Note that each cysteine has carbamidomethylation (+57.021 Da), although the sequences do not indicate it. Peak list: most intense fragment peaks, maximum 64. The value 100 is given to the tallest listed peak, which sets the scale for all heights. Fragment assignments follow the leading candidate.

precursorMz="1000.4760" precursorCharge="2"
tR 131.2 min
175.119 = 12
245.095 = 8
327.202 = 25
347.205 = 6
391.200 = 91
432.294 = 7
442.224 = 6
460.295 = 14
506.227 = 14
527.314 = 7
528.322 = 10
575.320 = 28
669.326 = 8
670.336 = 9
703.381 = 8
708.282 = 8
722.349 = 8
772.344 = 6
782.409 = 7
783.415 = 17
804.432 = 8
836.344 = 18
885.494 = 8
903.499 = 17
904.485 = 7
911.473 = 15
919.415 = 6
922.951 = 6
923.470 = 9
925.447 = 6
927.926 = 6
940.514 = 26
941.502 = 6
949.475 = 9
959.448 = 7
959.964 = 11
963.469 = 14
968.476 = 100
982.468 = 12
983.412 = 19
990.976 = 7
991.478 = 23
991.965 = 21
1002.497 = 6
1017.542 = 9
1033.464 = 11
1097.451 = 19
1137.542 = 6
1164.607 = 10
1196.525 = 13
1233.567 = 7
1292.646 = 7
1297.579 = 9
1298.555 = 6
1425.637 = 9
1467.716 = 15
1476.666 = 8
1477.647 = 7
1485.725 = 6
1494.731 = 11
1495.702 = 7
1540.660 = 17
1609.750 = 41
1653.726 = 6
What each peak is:
y3 +PM(+15.99)K: 391.20
y4 +D: 506.23
y6 +SD: 708.28
y8 +GA: 836.34
y9 +F: 983.41
y10 +N: 1097.45
y11 +V: 1196.53
y12 +T: 1297.58
y13 +Q: 1425.64
y14 +D: 1540.66
y15 +I: 1653.73
b3 +KAF: 347.21
b4 +I: 460.30
b5 +D: 575.32
b6 +Q: 703.38
b7 +T: 804.43
b8 +V: 903.50
b9 +N: 1017.54
b10 +F: 1164.61
b12 +GA: 1292.65
b14 +SD: 1494.73
b15 +D: 1609.75
y3-CH4SO: 327.20
y8-CH4SO: 772.34
y9-CH4SO: 919.42
y10-CH4SO: 1033.46
y14-CH4SO: 1476.67
y17-NH3++: 927.93
b8-H2O: 885.49
p-CH4SO++: 968.48
p-H2O++: 991.48
p-NH3++: 991.97
int. PM(+15.99): 245.10
Best hit: KAFIDQTVNFGASDDPM(+15.99)K - confident
Theoretical neutral mass: 1998.9357 Da
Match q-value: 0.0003
Order not shown by the fragments: K1-F3, G11-A12, S13-D14, P16-K18

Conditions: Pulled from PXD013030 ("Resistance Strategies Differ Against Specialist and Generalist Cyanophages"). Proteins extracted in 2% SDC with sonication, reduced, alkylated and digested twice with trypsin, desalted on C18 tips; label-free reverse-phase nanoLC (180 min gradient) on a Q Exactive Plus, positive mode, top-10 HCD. Experimental condition: organism: Synechococcus; treatment: cyanophage infection. Protein digestion was performed with trypsin. Fragmentation technique: HCD.